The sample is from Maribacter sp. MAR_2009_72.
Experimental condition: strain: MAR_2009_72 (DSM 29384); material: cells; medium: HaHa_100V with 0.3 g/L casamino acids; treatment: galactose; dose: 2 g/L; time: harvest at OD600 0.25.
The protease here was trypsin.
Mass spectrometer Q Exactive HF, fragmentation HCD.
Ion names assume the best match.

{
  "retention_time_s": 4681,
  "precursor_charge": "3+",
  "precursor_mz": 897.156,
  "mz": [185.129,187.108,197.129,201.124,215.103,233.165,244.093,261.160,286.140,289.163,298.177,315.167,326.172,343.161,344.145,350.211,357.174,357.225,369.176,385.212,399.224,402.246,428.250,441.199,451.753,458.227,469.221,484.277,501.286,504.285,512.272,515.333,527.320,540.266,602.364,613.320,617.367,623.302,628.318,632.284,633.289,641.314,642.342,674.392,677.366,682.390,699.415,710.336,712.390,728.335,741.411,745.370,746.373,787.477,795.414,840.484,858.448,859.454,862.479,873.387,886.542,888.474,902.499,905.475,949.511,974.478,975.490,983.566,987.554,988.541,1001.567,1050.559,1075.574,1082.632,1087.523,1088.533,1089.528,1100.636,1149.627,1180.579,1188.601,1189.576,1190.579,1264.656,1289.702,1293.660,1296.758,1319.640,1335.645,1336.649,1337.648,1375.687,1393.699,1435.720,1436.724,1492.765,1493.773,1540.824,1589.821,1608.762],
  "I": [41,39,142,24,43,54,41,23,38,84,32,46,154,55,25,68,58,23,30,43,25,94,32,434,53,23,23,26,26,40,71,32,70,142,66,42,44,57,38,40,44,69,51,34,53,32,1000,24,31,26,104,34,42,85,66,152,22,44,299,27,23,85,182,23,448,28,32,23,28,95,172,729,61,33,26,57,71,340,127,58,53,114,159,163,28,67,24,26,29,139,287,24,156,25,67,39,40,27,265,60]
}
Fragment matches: internal DV-CO = 187.11, internal VP = 197.13, internal VT = 201.12, internal DV = 215.10, a2+ = 233.17, b2+ = 261.16, internal DLG = 286.14, y3+ = 289.16, internal PSI = 298.18, internal PVE = 326.17, internal VED = 344.15, y7++ = 350.21, internal GIDV = 385.21, internal DLGI = 399.22, y4+ = 402.25, internal PVED = 441.20, b8++ = 451.75, b9++ = 501.29, b4+ = 504.29, y5+ = 515.33, internal PVEDV = 540.27, y6+ = 602.36, b5+ = 617.37, internal PVEDVT = 641.31, b6+ = 674.39, y7-NH3+ = 682.39, y7+ = 699.42, b7+ = 787.48, y15++ = 795.41, y8+ = 862.48, b8+ = 902.50, y9+ = 949.51, b9-H2O+ = 983.57, b9+ = 1001.57, y10+ = 1050.56, b10-H2O+ = 1082.63, b10+ = 1100.64, y11+ = 1149.63, y12+ = 1264.66, b12+ = 1296.76, y13-H2O+ = 1375.69, y13+ = 1393.70, y14+ = 1492.77, y14+ isotope = 1493.77, b14+ = 1540.82, y15+ = 1589.82
Best candidate: FIKDLGIDVVPVEDVTSYPSILGGR, almost certain, 99%
Modified residues: none; Chemical formula: C123H197N29O38; Theoretical neutral mass: 2688.4374 Da; Intensity explained: 67%; Backbone bonds with an ion: 20 of 24; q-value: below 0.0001; Measured neutral mass: 2688.446 Da
Probable second peptide in the scan: IAGDVFTNDIIYYMR, 2+, precursor 895.94. Ions: b2+ = 185.13, y3+ = 469.22, y4+ = 632.28, y5+ = 745.37, y8+ = 1087.52, y10+ = 1335.65